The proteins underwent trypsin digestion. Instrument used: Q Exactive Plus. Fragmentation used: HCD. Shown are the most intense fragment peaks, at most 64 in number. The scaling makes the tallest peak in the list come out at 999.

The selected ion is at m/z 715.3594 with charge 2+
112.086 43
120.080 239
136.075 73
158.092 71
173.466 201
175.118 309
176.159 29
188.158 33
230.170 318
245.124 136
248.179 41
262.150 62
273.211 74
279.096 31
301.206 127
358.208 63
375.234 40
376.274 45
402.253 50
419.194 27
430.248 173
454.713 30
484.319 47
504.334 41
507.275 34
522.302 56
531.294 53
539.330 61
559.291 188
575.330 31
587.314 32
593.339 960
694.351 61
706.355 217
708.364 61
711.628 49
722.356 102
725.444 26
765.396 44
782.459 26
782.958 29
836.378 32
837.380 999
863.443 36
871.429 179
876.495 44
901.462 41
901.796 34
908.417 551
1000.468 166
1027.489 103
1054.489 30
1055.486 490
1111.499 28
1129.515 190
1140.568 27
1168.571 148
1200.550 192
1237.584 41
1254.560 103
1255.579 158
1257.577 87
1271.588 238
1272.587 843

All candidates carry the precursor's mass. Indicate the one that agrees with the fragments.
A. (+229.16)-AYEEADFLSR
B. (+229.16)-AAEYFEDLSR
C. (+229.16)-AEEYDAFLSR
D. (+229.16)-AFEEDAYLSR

C fits best. Matching the b and y ions to the spectrum gives 11 for A, 7 for B, 17 for C and 8 for D.

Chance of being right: 99%
Peak annotations: 112.086 immonium R-NH3; 120.080 immonium F; 136.075 immonium Y; 158.092 y1-NH3; 175.118 y1; 230.170 tag ion; 245.124 y2-NH3; 262.150 y2; 273.211 a1; 279.096 internal YD; 301.206 b1; 358.208 y3-NH3; 375.234 y3; 402.253 a2; 430.248 b2; 522.302 y4; 531.294 a3; 559.291 b3; 575.330 y5-H2O; 593.339 y5; 706.355 parent-H2O++; 708.364 y6; 722.356 b4; 837.380 b5; 871.429 y7; 908.417 b6; 1000.468 y8; 1027.489 a7; 1055.486 b7; 1111.499 y9-H2O; 1129.515 y9; 1140.568 a8; 1168.571 b8; 1237.584 b9-H2O